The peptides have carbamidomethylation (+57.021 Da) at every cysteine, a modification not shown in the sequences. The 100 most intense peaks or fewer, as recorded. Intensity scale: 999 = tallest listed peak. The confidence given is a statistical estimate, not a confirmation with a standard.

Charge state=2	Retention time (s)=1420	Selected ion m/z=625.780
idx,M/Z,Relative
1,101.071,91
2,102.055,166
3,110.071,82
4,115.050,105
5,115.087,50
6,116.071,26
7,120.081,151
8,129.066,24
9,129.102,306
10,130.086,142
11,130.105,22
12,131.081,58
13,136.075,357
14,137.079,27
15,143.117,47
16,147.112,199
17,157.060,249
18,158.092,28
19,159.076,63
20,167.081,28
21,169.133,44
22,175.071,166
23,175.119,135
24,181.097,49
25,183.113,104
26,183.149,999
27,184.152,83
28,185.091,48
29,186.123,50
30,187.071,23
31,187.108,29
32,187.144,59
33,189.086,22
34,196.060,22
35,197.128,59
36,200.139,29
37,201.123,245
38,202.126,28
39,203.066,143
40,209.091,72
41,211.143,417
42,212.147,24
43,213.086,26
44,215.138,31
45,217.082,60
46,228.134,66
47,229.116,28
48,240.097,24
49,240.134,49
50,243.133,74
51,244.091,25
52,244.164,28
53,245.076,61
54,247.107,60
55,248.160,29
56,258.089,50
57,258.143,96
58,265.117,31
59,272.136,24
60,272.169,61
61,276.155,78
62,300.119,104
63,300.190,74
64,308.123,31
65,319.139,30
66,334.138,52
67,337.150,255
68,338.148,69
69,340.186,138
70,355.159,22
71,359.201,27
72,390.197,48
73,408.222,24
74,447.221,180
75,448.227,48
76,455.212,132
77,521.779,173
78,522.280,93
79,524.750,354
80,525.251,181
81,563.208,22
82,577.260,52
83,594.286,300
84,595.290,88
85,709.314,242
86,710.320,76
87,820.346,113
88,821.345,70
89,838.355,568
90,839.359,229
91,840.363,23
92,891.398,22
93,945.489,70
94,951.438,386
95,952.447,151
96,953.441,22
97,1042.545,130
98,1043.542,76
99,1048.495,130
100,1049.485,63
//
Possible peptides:
* SDPLEDFGNEK: very strong
Theoretical neutral mass: 1249.5463 Da; Protein match: Protein phosphatase 3 catalytic subunit alpha (PPP3CA, Q08209); Taxon: Homo sapiens; Neutral mass: 1249.545 Da
Matched peaks: imm E at 102.055, imm F at 120.081, y1-18 at 129.102, y1-17 at 130.086, y1-18 iso1 at 130.105, y1 at 147.112, a2 at 175.071, b2 at 203.066, y2-18 at 258.143, y2 at 276.155, b3 at 300.119, internal FGN at 319.139, internal PLE at 340.186, y6^2 at 355.159, y3 at 390.197, y4 at 447.221, y4 iso1 at 448.227, internal DPLE at 455.212, y9^2 at 524.750, y9^2 iso1 at 525.251, y5-17 at 577.260, y5 at 594.286, y5 iso1 at 595.290, y6 at 709.314, y6 iso1 at 710.320, y7-18 at 820.346, y7-18 iso1 at 821.345, y7 at 838.355, y7 iso1 at 839.359, y7 iso2 at 840.363, y8 at 951.438, y8 iso1 at 952.447, y8 iso2 at 953.441, y9 at 1048.495

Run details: The sample was obtained from Homo sapiens. Sample conditions: run type: fraction series; material: post-mortem brain tissue; clinical group: dementia; fraction: ERLIC fraction 14. Precursors were fragmented using HCD.